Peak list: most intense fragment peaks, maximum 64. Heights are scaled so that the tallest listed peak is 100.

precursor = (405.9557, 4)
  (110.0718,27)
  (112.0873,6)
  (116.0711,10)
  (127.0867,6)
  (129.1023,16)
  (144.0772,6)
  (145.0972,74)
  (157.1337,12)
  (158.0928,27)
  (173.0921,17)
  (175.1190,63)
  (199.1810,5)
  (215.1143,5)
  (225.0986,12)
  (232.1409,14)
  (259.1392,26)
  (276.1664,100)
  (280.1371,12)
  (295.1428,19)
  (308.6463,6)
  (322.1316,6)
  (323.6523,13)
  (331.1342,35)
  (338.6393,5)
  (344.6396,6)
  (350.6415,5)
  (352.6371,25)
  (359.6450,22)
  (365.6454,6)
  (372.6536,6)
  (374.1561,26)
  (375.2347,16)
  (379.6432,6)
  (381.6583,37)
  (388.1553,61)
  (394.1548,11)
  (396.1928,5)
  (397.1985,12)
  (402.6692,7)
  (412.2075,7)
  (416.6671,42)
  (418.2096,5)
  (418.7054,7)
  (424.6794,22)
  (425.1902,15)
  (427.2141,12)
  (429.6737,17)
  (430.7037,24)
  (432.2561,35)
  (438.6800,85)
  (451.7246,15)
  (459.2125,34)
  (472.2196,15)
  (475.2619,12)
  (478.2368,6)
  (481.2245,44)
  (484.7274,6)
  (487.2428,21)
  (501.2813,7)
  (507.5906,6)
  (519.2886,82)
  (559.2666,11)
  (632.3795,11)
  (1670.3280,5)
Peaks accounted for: y1 +R 175.1190, y2 +T 276.1664, y3 +V 375.2347, y4 +G 432.2561, y5 +S 519.2886, b2 +TA 173.0921, b7^2 381.6583, b8^2 +N 438.6800, y1-17 158.0928, y2-17 259.1392, y5-18 501.2813, b7-18^2 372.6536, b8-18^2 429.6737, a2 145.0972, internal-SH 225.0986, imm H 110.0718, imm R-17 112.0873
Assignment: TALSHVDNLISGVTR and a calcium ion in place of two protons (+37.947 Da), position not fixed by the fragments
Confidence: 0.90
Also possible: n/a

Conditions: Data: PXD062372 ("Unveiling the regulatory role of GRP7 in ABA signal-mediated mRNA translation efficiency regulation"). The specimen is from Arabidopsis thaliana. Sample details: material: seedlings, 3 days old; strain: Col-0; genotype: pACTIN2::FLAG-eL18y transgenic; extract: anti-FLAG immunoprecipitate; method: in-gel digest, nanoLC-MS/MS Q Exactive. Protease: trypsin. Fragmentation technique: HCD.